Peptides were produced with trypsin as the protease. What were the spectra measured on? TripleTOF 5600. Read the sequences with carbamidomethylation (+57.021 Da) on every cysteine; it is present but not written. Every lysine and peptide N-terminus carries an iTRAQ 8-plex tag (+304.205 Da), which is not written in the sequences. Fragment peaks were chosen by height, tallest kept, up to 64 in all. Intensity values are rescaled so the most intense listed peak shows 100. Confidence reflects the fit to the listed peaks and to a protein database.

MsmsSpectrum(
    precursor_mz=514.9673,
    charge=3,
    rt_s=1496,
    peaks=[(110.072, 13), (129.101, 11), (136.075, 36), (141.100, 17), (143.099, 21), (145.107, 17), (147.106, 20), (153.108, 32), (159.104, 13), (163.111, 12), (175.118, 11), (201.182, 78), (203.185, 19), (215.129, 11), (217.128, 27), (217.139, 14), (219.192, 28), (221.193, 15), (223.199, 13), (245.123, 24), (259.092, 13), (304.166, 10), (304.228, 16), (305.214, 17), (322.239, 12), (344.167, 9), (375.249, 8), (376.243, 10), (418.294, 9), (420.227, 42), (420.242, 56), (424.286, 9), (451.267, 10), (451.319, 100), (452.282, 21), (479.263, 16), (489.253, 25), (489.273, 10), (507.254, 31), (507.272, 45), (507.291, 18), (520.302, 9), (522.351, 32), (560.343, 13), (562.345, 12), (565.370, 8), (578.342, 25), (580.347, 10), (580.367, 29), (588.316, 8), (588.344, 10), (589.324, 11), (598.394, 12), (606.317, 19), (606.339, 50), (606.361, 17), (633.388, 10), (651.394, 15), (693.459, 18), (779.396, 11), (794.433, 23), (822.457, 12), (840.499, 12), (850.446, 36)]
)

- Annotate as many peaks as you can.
  y1 +K at 451.319, y2 +E at 580.367, y4 +FL at 840.499, y7^2 +SVP at 562.345, b1 +D at 420.242, b2 +S at 507.272, b3 +V at 606.339, b5 +PF at 850.446, b2-18 at 489.253, a3 at 578.342, cleaved tag at 305.214

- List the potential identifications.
  DSVPFLEK
Match confidence: 0.99

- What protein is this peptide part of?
  Aminomethyltransferase (Ahy_B04g069470, A0A444ZCQ0), residues 95 to 102.

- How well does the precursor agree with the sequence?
  Since the calculated m/z is 514.9711, the error works out to -7.4 ppm.